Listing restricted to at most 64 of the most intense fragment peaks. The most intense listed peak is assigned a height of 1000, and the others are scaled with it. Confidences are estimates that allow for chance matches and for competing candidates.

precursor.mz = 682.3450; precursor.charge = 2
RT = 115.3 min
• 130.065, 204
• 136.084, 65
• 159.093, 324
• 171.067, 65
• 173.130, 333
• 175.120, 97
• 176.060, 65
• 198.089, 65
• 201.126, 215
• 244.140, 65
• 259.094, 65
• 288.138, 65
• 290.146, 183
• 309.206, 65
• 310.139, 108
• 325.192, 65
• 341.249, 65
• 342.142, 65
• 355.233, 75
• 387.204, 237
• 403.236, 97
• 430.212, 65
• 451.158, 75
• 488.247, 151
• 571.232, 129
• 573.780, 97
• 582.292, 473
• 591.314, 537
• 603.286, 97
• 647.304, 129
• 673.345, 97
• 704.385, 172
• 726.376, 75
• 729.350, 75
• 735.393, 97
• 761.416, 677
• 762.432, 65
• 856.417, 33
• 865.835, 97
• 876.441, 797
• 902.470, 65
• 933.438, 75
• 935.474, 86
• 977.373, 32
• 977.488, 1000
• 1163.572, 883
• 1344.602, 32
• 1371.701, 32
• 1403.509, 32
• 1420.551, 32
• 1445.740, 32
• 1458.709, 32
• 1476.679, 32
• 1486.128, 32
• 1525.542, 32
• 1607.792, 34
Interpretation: ALAVYDKDTPDR (prob. 45%)
What each peak is: 977.488: b9, 876.441: b8, 761.416: b7, 387.204: y3, 290.146: y2, 488.247: y4, 175.120: y1, 673.345: p-H2O(2+), 355.233: b4, 430.212: b8-NH3(2+)

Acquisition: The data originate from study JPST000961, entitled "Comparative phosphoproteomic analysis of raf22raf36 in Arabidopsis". Sample species: Arabidopsis thaliana. Enzymatic digestion was performed using trypsin. MS used: TripleTOF 5600.